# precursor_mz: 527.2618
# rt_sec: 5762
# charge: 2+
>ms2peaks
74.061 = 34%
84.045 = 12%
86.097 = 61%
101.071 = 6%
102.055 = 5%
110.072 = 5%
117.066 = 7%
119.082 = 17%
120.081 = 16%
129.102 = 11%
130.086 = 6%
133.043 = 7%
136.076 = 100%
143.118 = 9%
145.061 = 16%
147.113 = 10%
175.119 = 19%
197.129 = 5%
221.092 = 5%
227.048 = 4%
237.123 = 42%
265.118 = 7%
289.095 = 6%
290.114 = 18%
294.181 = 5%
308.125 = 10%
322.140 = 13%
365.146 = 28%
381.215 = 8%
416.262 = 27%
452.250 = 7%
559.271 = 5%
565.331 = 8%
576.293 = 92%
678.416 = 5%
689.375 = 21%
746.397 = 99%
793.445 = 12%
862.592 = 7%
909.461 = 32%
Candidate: (+43.01)-TYGIC(+57.02)GAIR
ID confidence: very likely, 90%
Close rivals: none close
Formula: C44H72N14O14S | Monoisotopic mass: 1052.5073 Da | Mass error: +1.6 ppm | Intensity explained: 73% | Backbone bonds with an ion: 6 of 8 | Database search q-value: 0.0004 | Observed mass: 1052.509 Da
Labelled peaks:
imm(T) 74.061
imm(L/I) 86.097
a1 117.066
imm(C(cam)) 133.043
imm(Y) 136.076
b1 145.061
y1 175.119
YG internal 221.092
C(+57.02)GA internal 289.095
b2-H2O 290.114
b2 308.125
b3 365.146
y4 416.262
y5-NH3 559.271
y5 576.293
y6 689.375
y7 746.397
y8 909.461

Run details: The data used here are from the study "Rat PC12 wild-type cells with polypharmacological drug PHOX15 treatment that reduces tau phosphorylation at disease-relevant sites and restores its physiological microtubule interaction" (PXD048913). In terms of species, the sample is from Rattus norvegicus. Digestion protease: trypsin. Spectra were acquired on Q Exactive.